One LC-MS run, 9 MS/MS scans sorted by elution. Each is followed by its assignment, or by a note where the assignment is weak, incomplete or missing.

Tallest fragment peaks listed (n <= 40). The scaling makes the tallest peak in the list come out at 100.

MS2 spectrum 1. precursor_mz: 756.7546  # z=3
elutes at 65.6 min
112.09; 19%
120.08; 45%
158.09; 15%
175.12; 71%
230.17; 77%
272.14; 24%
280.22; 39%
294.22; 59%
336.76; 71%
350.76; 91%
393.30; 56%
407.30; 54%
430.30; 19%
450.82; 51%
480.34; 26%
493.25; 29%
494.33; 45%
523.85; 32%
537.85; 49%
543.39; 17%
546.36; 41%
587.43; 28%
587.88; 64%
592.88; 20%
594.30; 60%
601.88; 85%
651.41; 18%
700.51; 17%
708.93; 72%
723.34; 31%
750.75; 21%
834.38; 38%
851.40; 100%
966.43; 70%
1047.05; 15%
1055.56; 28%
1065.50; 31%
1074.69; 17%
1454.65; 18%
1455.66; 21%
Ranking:
* [TMT6plex]-K[TMT6plex]LISSSQVDQETGFNR isolated at M+1 (prob. 99%)
Species: Homo sapiens | Order not fixed by the main ion series: G13-N15
Assignments: 851.40 is y7+, 350.76 is b2++, 601.88 is b7++, 230.17 is intact tag, 708.93 is b9++, 175.12 is y1+, 966.43 is y8+, 594.30 is y5+, 294.22 is b1++, 407.30 is b3++, 450.82 is b4++, 537.85 is b6++, 494.33 is b5++, 120.08 is Imm-F, 834.38 is y7-NH3+, 1065.50 is y9+, 723.34 is y6+, 493.25 is y4+, 587.43 is b1+, 272.14 is y2-NH3+, 1455.66 is y13+ isotope, 750.75 is precursor-NH3+++, 592.88 is b7-H2O++, 112.09 is Imm-R-NH3, 1454.65 is y13+, 651.41 is b8++, 700.51 is b2+, 1074.69 is b6+, 158.09 is y1-NH3+

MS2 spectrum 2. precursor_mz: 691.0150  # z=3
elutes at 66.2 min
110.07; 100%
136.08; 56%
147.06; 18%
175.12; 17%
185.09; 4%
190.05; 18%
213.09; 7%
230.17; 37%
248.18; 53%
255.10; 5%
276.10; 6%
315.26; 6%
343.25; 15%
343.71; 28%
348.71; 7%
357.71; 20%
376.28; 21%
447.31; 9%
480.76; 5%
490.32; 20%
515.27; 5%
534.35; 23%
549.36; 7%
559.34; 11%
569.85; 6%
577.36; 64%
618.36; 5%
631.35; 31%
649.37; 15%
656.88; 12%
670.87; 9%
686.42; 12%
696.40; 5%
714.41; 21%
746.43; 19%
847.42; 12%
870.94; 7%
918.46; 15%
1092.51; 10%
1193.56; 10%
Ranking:
* [+229.1629]-LFSHYTC[+71.0371]ATDTQNIR isolated at M+1 (prob. 90%)
Species: Homo sapiens
Assignments: 110.07 is Imm-H, 577.36 is b3+, 136.08 is Imm-Y, 230.17 is intact tag, 631.35 is y5+, 714.41 is b4+, 357.71 is b4++, 490.32 is b2+, 175.12 is y1+, 343.25 is b1+, 918.46 is y8+, 686.42 is a4+, 847.42 is y7+, 559.34 is b3-H2O+, 1092.51 is y9+, 1193.56 is y10+, 348.71 is b4-H2O++, 549.36 is a3+, 315.26 is a1+, 276.10 is internal TC[+71.0371], 480.76 is b6-H2O++, 696.40 is b4-H2O+

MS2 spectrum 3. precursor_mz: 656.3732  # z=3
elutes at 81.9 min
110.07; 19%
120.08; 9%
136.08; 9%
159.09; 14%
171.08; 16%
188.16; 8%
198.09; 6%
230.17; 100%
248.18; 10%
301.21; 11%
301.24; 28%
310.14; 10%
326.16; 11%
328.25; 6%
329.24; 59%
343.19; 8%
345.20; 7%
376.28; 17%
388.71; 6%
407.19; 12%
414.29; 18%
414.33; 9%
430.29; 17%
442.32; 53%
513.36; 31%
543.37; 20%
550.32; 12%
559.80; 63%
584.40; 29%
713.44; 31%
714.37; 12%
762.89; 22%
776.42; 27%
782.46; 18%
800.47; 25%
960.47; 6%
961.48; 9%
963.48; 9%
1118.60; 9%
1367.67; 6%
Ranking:
* [+229.1629]-VIPPPDWRPEC[+71.0371]K[+229.1629] isolated at M+1 (prob. 90%)
Species: Homo sapiens
Assignments: 230.17 is intact tag, 559.80 is y6++, 329.24 is b1+, 442.32 is b2+, 301.24 is a1+, 776.42 is y4+, 762.89 is y10++, 376.28 is y1+, 159.09 is Imm-W, 714.37 is y9++, 550.32 is y2+, 407.19 is internal PPPD, 310.14 is internal PPD, 414.33 is a2+, 1118.60 is y6+, 343.19 is internal WR, 388.71 is y4++

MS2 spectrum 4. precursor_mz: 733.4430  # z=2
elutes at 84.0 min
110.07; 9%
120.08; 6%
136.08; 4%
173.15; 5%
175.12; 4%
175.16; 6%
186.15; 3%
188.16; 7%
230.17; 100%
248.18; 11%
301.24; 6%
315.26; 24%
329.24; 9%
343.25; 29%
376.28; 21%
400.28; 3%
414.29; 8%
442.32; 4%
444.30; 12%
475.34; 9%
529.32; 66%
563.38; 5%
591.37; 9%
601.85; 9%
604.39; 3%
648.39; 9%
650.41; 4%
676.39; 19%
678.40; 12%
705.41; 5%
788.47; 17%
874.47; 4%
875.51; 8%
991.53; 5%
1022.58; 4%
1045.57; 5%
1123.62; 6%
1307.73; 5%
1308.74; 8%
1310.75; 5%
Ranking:
* [TMT6plex]-LTFSPSEVK[TMT6plex] (prob. 90%)
Species: Homo sapiens | Termini: one end was not made by the enzyme | Order not fixed by the main ion series: P5-S6
Assignments: 230.17 is intact tag, 343.25 is b1+, 315.26 is a1+, 376.28 is y1+, 788.47 is y5+, 444.30 is b2+, 678.40 is b4+, 591.37 is b3+, 475.34 is y2+, 875.51 is y6+, 1123.62 is y8+, 120.08 is Imm-F, 991.53 is b7+, 563.38 is a3+, 1022.58 is y7+, 650.41 is a4+, 604.39 is y3+

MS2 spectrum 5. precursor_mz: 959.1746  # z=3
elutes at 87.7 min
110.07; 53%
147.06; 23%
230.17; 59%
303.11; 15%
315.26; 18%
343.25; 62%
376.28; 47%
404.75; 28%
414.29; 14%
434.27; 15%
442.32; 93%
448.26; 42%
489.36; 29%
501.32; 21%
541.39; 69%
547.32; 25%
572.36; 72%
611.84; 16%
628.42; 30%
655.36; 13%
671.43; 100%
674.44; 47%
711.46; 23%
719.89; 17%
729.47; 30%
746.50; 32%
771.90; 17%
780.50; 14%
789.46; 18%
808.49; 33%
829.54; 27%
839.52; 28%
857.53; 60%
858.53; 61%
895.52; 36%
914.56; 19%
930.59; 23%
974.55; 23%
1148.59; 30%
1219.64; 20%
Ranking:
* [+229.1629]-ALSAVHSPTFC[+71.0371]QLAC[+71.0371]GQDGQLK[+229.1629] isolated at M+1 (prob. 90%)
Species: Homo sapiens
Assignments: 671.43 is b5+, 572.36 is b4+, 230.17 is intact tag, 110.07 is Imm-H, 376.28 is y1+, 674.44 is y4+, 448.26 is b7++, 895.52 is b7+, 808.49 is b6+, 1148.59 is y8+, 489.36 is y2+, 404.75 is b6++, 547.32 is b9++, 974.55 is y7+, 501.32 is b3+, 1219.64 is y9+, 789.46 is y5+, 771.90 is b12++, 611.84 is b10-H2O++, 303.11 is internal C[+71.0371]Q, 414.29 is b2+, 780.50 is a6+

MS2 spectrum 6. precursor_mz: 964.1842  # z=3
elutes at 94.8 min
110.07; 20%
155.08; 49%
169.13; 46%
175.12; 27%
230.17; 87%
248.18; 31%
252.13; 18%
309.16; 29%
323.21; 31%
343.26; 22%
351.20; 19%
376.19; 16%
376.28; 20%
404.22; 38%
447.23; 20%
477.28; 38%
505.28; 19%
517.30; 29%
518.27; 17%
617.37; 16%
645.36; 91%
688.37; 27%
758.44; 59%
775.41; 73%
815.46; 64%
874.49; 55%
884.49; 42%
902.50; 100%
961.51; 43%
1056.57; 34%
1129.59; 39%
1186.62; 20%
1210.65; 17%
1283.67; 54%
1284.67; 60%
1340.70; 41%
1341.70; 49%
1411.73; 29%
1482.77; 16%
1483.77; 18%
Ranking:
* [+229.1629]-C[+71.0371]LQLGSPGPGPVAAGPGPASVSGLAAGSGR isolated at M+2 (prob. 90%)
Species: Homo sapiens
Assignments: 902.50 is b6+, 645.36 is b3+, 230.17 is intact tag, 775.41 is y9+, 815.46 is b5+, 1284.67 is y15+ isotope, 758.44 is b4+, 1283.67 is y15+, 1341.70 is y16+ isotope, 155.08 is internal PG, 961.51 is y11+, 884.49 is b6-H2O+, 1340.70 is y16+, 1129.59 is y13+, 404.22 is b1+, 1056.57 is b8+, 1411.73 is y17+, 517.30 is b2+, 309.16 is internal PGPG, 688.37 is y8+, 175.12 is y1+, 447.23 is y5+, 1186.62 is y14+, 351.20 is internal PGPV, 505.28 is internal PGPGPV, 1483.77 is y18+ isotope, 252.13 is internal PGP, 518.27 is y6+, 1210.65 is b10+, 617.37 is a3+, 1482.77 is y18+, 376.19 is y4+

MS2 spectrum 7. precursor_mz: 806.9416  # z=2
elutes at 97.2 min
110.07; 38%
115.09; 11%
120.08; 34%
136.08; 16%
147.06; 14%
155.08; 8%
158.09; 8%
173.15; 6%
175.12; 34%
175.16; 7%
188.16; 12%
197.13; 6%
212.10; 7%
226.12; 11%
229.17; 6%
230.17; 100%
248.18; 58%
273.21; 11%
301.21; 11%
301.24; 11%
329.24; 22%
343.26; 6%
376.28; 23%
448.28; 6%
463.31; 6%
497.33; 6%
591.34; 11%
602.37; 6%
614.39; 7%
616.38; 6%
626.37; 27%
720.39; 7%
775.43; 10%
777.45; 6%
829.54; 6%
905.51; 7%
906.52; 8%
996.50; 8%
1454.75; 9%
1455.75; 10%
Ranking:
* [TMT6plex]-AFNASFELSQLR isolated at M+1 (prob. 80%)
Assignments: 230.17 is intact tag, 120.08 is Imm-F, 175.12 is y1+, 301.21 is b1+, 273.21 is a1+, 996.50 is b7+, 158.09 is y1-NH3+, 720.39 is b5+, 616.38 is y5+, 448.28 is b2+

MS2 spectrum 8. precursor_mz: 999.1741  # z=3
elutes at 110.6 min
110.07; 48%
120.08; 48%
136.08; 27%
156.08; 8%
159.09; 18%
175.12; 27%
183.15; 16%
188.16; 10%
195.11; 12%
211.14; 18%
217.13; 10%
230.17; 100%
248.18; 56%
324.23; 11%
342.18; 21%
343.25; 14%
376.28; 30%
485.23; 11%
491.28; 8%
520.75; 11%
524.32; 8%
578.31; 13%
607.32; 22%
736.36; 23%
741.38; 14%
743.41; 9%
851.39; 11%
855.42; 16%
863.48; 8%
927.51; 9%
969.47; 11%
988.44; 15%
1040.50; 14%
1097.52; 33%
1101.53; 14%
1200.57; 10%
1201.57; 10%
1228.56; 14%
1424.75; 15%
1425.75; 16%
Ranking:
* [TMT6plex]-FNSYNNAGMPPFPIIIHDEPTYAR isolated at M+2 (prob. 99%)
Species: Homo sapiens | Order not fixed by the main ion series: F1-N2, P10-F12, P13-I15, P20-A23
Assignments: 230.17 is intact tag, 110.07 is Imm-H, 120.08 is Imm-F, 1097.52 is b8+, 136.08 is Imm-Y, 175.12 is y1+, 736.36 is y6+, 607.32 is y5+, 342.18 is internal PPF, 211.14 is internal PI, 1425.75 is y12+ isotope, 855.42 is b5+, 183.15 is internal PI-CO, 1424.75 is y12+, 988.44 is y8+, 1228.56 is b9+, 1101.53 is y9+, 741.38 is b4+, 1040.50 is b7+, 578.31 is b3+, 195.11 is internal PP, 969.47 is b6+, 324.23 is internal PII, 851.39 is y7+, 1201.57 is a9+ isotope, 1200.57 is a9+, 491.28 is b2+

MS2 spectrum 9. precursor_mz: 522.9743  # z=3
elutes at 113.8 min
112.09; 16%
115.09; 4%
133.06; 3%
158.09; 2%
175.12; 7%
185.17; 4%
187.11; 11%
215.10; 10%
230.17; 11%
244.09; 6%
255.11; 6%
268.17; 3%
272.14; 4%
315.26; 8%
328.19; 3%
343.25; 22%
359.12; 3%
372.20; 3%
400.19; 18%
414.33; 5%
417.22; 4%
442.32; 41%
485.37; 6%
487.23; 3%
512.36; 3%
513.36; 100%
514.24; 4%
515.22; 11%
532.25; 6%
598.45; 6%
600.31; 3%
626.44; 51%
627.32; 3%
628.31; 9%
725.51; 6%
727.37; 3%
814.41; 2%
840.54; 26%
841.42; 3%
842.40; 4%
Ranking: no peptide assigned

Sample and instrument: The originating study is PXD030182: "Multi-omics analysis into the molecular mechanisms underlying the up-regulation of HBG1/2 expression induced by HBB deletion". Derived from Homo sapiens. The sample: strain: HUDEP2; material: cells; mixed conditions: wild type and HBB knockout. Proteolytic enzyme: trypsin. How were the spectra acquired? On LTQ Orbitrap, using HCD.